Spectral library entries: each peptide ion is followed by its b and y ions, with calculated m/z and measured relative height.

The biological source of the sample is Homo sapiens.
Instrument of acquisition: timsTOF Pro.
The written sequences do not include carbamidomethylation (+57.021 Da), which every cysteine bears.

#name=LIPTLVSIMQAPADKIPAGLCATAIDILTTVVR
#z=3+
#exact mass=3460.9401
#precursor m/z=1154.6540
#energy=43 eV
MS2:
	1691.976 : 110 b16
	1444.305 : 610 b28(2+)
	1387.763 : 427 b27(2+)
	1273.708 : 281 b25(2+)
	1201.715 : 281 y11
	1183.659 : 1000 y23(2+)
	1181.647 : 390 b23(2+)
	1167.681 : 146 b11
	1148.141 : 939 y22(2+)
	1100.667 : 342 y10
	1029.630 : 110 y9
	1015.590 : 708 b20(2+)
	968.585 : 281 b9
	959.048 : 293 b19(2+)
	916.546 : 768 y8
	801.519 : 683 y7
	637.428 : 768 b6
	538.360 : 402 b5
	474.303 : 512 y4
	227.175 : 427 b2
$$$$

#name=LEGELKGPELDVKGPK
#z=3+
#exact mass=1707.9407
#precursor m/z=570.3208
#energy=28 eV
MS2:
	1280.757 : 264 y12
	1167.673 : 486 y11
	1039.578 : 307 y10
	982.557 : 393 y9
	824.451 : 164 b8
	798.436 : 1000 y15(2+)
	733.914 : 457 y14(2+)
	727.398 : 64 b7
	643.377 : 364 y6
	640.882 : 314 y12(2+)
	584.340 : 586 y11(2+)
	542.282 : 350 b5
	528.350 : 450 y5
	520.293 : 164 y10(2+)
	491.782 : 622 y9(2+)
	429.282 : 679 y4
	429.198 : 379 b4
	301.187 : 607 y3
	300.155 : 300 b3
	215.145 : 371 y4(2+)
$$$$

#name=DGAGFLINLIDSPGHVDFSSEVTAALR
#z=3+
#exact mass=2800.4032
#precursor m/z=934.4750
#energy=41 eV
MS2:
	1672.829 : 73 y16
	1585.797 : 281 y15
	1488.744 : 124 y14
	1294.664 : 51 y12
	1279.666 : 303 y24(2+)
	1251.155 : 792 y23(2+)
	1216.621 : 51 b12
	1195.595 : 298 y11
	1177.621 : 522 y22(2+)
	1129.589 : 107 b11
	1121.079 : 478 y21(2+)
	1080.568 : 315 y10
	1064.537 : 809 y20(2+)
	1007.516 : 444 y19(2+)
	978.479 : 326 b19(2+)
	950.974 : 326 y18(2+)
	933.500 : 624 y9
	901.478 : 225 b9
	894.432 : 259 y17(2+)
	846.468 : 152 y8
	836.918 : 567 y16(2+)
	793.402 : 343 y15(2+)
	788.394 : 191 b8
	759.436 : 365 y7
	716.365 : 399 y13(2+)
	674.351 : 382 b7
	630.393 : 51 y6
	561.267 : 410 b6
	531.325 : 275 y5
	448.183 : 1000 b5
	430.277 : 320 y4
	359.240 : 264 y3
	301.114 : 393 b4
	288.203 : 259 y2
	244.093 : 230 b3
$$$$

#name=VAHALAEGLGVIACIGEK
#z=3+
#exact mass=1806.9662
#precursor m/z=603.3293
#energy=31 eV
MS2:
	1202.689 : 84 b13
	1131.652 : 75 b12
	1116.608 : 60 y11
	1059.587 : 34 y10
	1018.568 : 270 b11
	946.503 : 195 y9
	919.500 : 521 b10
	889.481 : 146 y8
	862.478 : 146 b9
	790.413 : 561 y7
	749.394 : 456 b8
	715.390 : 96 y14(2+)
	692.373 : 225 b7
	677.329 : 1000 y6
	606.292 : 375 y5
	601.848 : 133 b13(2+)
	566.330 : 118 b12(2+)
	563.330 : 165 b6
	530.297 : 38 y10(2+)
	509.788 : 21 b11(2+)
	492.293 : 221 b5
	460.253 : 154 b10(2+)
	446.261 : 293 y4
	431.743 : 180 b9(2+)
	395.710 : 148 y7(2+)
	379.209 : 189 b4
	375.201 : 43 b8(2+)
	339.168 : 163 y6(2+)
	333.177 : 171 y3
	308.172 : 68 b3
	303.649 : 114 y5(2+)
	276.155 : 84 y2
$$$$

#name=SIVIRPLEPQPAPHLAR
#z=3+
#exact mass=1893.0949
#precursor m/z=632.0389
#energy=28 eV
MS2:
	1133.668 : 120 b10
	797.962 : 1000 y14(2+)
	761.442 : 795 y7
	664.389 : 494 y6
	593.352 : 771 y5
	569.377 : 241 b5
	496.299 : 301 y4
$$$$

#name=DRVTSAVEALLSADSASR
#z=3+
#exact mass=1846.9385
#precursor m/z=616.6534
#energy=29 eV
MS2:
	1242.669 : 179 b12
	1119.564 : 396 y11
	1042.553 : 349 b10
	990.521 : 85 y10
	929.469 : 462 b9
	919.484 : 358 y9
	858.432 : 406 b8
	806.400 : 500 y8
	729.389 : 321 b7
	693.316 : 915 y7
	630.321 : 623 b6
	606.284 : 387 y6
	578.322 : 255 b11(2+)
	559.283 : 594 b5
	535.247 : 585 y5
	465.238 : 679 b9(2+)
	429.719 : 1000 b8(2+)
	420.220 : 208 y4
	403.704 : 576 y8(2+)
	347.162 : 330 y7(2+)
	315.664 : 472 b6(2+)
	262.151 : 481 y2
$$$$

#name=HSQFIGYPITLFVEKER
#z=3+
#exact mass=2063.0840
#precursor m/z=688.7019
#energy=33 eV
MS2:
	1451.789 : 76 y12
	1404.731 : 226 b12
	1394.768 : 289 y11
	1257.663 : 120 b11
	1231.704 : 610 y10
	1144.579 : 409 b10
	1134.652 : 409 y9
	1043.531 : 289 b9
	1021.568 : 465 y8
	930.447 : 138 b8
	920.520 : 478 y7
	920.504 : 377 y15(2+)
	856.475 : 258 y14(2+)
	833.394 : 465 b7
	807.436 : 616 y6
	782.940 : 327 y13(2+)
	726.398 : 283 y12(2+)
	697.888 : 371 y11(2+)
	670.331 : 648 b6
	660.367 : 1000 y5
	616.356 : 585 y10(2+)
	613.309 : 440 b5
	572.793 : 245 b10(2+)
	561.299 : 352 y4
	511.287 : 415 y8(2+)
	500.225 : 560 b4
	465.727 : 805 b8(2+)
	460.764 : 308 y7(2+)
	432.257 : 314 y3
	417.201 : 113 b7(2+)
	404.222 : 358 y6(2+)
	353.157 : 220 b3
	335.669 : 497 b6(2+)
$$$$

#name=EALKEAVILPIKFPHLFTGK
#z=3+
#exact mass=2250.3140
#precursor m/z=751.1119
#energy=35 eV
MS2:
	1397.830 : 703 y12
	1074.609 : 812 y9
	946.515 : 875 y8
	844.001 : 562 b15(2+)
	805.495 : 1000 y14(2+)
	755.961 : 469 y13(2+)
	702.393 : 156 y6
	699.419 : 797 y12(2+)
	537.808 : 516 y9(2+)
	452.250 : 359 y4
	427.753 : 781 b8(2+)
$$$$

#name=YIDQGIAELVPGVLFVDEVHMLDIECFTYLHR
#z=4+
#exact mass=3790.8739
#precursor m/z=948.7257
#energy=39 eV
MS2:
	1552.261 : 101 b27(2+)
	1551.775 : 239 y26(2+)
	1516.256 : 174 y25(2+)
	1466.710 : 330 y11
	1451.735 : 495 y24(2+)
	1395.193 : 229 y23(2+)
	1355.721 : 193 b13
	1353.626 : 193 y10
	1345.659 : 1000 y22(2+)
	1297.133 : 92 y21(2+)
	1277.649 : 376 b23(2+)
	1268.622 : 211 y20(2+)
	1256.652 : 83 b12
	1238.599 : 257 y9
	1220.135 : 358 b22(2+)
	1219.088 : 596 y19(2+)
	1199.631 : 193 b11
	1163.593 : 92 b21(2+)
	1162.546 : 440 y18(2+)
	1125.515 : 220 y8
	1102.578 : 495 b10
	1089.011 : 899 y17(2+)
	1039.477 : 413 y16(2+)
	1003.509 : 468 b9
	996.472 : 193 y7
	981.964 : 202 y15(2+)
	917.442 : 523 y14(2+)
	890.425 : 615 b8
	836.441 : 83 y6
	761.383 : 459 b7
	690.346 : 440 b6
	689.373 : 83 y5
	619.803 : 624 y9(2+)
	588.325 : 349 y4
	577.262 : 780 b5
	520.240 : 83 b4
	425.262 : 330 y3
	392.182 : 642 b3
	277.155 : 633 b2
$$$$

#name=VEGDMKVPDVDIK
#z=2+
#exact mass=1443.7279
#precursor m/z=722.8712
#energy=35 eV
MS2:
	1345.667 : 270 y12
	1298.630 : 297 b12
	1216.624 : 351 y11
	1185.546 : 527 b11
	1159.603 : 622 y10
	1070.519 : 608 b10
	1044.576 : 297 y9
	971.450 : 676 b9
	913.535 : 324 y8
	856.423 : 243 b8
	785.440 : 554 y7
	759.371 : 622 b7
	686.372 : 919 y6
	660.302 : 946 b6
	589.319 : 703 y5
	532.207 : 595 b5
	474.292 : 919 y4
	401.167 : 1000 b4
	375.224 : 554 y3
$$$$